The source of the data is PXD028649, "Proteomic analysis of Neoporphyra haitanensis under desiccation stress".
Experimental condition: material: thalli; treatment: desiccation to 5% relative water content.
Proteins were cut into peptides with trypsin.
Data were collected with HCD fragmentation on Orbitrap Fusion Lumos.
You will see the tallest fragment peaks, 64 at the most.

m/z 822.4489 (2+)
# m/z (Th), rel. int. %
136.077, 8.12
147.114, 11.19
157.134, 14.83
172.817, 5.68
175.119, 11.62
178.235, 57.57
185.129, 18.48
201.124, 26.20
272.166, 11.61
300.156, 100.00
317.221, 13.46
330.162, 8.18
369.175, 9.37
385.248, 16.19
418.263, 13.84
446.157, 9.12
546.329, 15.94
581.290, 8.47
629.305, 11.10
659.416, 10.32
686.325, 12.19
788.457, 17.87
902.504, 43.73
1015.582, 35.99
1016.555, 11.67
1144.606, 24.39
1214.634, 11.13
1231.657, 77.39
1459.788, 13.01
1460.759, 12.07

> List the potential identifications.
  IADISELNEIQTAVK 0.99

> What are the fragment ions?
147.114 = y1 +K, 317.221 = y3 +AV, 418.263 = y4 +T, 546.329 = y5 +Q, 659.416 = y6 +I, 788.457 = y7 +E, 902.504 = y8 +N, 1015.582 = y9 +L, 1144.606 = y10 +E, 1231.657 = y11 +S, 1459.788 = y13 +DI, 185.129 = b2 +IA, 300.156 = b3 +D, 629.305 = b6 +ISE, 1214.634 = y11-17, 157.134 = a2, 272.166 = a3, 201.124 = internal-IS

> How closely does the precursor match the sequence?
The m/z calculates to 822.4462, so the error is +3.3 ppm.

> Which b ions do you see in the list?
b2, b3 and b6.

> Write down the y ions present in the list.
y1, y3, y4, y5, y6, y7, y8, y9, y10, y11 and y13.